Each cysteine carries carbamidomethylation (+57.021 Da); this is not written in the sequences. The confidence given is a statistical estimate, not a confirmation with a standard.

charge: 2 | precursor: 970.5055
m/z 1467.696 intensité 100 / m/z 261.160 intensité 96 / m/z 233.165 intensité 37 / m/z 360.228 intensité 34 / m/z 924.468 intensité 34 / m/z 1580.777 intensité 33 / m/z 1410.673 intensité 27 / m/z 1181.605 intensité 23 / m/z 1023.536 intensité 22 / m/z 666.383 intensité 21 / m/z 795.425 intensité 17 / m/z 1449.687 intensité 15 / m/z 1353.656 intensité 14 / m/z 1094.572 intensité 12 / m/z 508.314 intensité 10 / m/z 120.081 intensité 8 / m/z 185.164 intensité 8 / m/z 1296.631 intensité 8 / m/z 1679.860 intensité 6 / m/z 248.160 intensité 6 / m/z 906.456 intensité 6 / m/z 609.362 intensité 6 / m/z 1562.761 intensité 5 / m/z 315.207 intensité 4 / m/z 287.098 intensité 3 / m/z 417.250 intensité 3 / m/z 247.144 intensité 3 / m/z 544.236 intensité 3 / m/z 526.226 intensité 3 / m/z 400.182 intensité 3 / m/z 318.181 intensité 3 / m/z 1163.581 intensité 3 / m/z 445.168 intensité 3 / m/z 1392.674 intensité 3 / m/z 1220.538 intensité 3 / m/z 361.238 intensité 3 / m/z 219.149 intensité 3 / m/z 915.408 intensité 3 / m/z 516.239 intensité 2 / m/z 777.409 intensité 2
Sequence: LFVIGGGDSAVEEGTFLTK
Probability correct: 0.99
Mods: none
Precursor mass error: +1.3 ppm
Explained intensity: 93%
Bonds covered: 15 of 18
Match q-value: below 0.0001
From protein: Thioredoxin reductase (trxB, P66010)
Position in protein: 147-165
Protein's organism: Staphylococcus aureus
Stretches of unproven order: L1-F2, F16-L17, T18-K19
Fragment ions:
* 120.081 = imm. F
* 219.149 = int(FV-CO)
* 233.165 = a2
* 247.144 = int(FV)
* 248.160 = y2
* 261.160 = b2
* 287.098 = int(GGGD)
* 360.228 = b3
* 417.250 = int(FVIG)
* 508.314 = y4
* 609.362 = y5
* 666.383 = y6
* 777.409 = y7-H2O
* 795.425 = y7
* 906.456 = y8-H2O
* 924.468 = y8
* 1023.536 = y9
* 1094.572 = y10
* 1181.605 = y11
* 1296.631 = y12
* 1353.656 = y13
* 1392.674 = y14-H2O
* 1410.673 = y14
* 1449.687 = y15-H2O
* 1467.696 = y15
* 1562.761 = y16-H2O
* 1580.777 = y16
* 1679.860 = y17

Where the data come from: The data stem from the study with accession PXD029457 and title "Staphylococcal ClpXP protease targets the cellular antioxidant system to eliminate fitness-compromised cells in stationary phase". The sample was sourced from Staphylococcus aureus. The digesting enzyme was trypsin. The measurements were made on Orbitrap Fusion Lumos.